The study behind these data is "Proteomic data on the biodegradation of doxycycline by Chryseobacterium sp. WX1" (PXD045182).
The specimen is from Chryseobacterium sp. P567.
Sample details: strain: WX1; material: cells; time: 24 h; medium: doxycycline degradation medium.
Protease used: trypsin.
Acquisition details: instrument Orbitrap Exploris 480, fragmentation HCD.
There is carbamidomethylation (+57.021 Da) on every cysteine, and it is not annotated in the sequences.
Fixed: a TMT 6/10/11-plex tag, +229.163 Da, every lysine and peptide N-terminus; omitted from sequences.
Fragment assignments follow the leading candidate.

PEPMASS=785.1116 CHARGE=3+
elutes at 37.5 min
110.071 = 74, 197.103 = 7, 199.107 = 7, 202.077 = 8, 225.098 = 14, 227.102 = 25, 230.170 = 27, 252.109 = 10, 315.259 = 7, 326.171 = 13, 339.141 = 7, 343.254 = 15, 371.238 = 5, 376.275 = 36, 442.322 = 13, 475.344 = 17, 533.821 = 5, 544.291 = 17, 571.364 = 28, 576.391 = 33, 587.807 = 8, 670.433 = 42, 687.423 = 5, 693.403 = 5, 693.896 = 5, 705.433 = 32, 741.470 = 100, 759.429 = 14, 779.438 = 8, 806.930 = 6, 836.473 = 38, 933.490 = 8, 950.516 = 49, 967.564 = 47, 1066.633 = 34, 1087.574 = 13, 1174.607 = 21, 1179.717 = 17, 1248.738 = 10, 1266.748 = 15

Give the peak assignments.
imm H: 110.071
internal-SH-CO: 197.103
internal-PE-CO: 199.107
internal-SH: 225.098
internal-PE: 227.102
whole tag: 230.170
internal-HN: 252.109
a1: 315.259
internal-PEV: 326.171
internal-SHN: 339.141
b1: 343.254
y1: 376.275
b2: 442.322
y2: 475.344
y7++: 544.291
b3: 571.364
y3: 576.391
y8++: 587.807
b4: 670.433
y4-H2O: 687.423
b11-H2O++: 693.403
y4: 705.433
b5: 741.470
b12++: 759.429
p-NH3+++: 779.438
y12++: 806.930
y5: 836.473
y6-NH3: 933.490
y6: 950.516
b7: 967.564
b8: 1066.633
y7: 1087.574
y8: 1174.607
b9: 1179.717
b10-H2O: 1248.738
b10: 1266.748

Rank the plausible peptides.
LVEVAPEVISHNMETVK
Certainty: 99%
Runners-up: none

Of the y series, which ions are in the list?
y1, y2, y3, y4, y5, y6, y7, y8 and y12.

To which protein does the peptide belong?
Lipoyl synthase (lipA, A0A1Z3VXC1, Chryseobacterium indologenes), residues 156 to 172.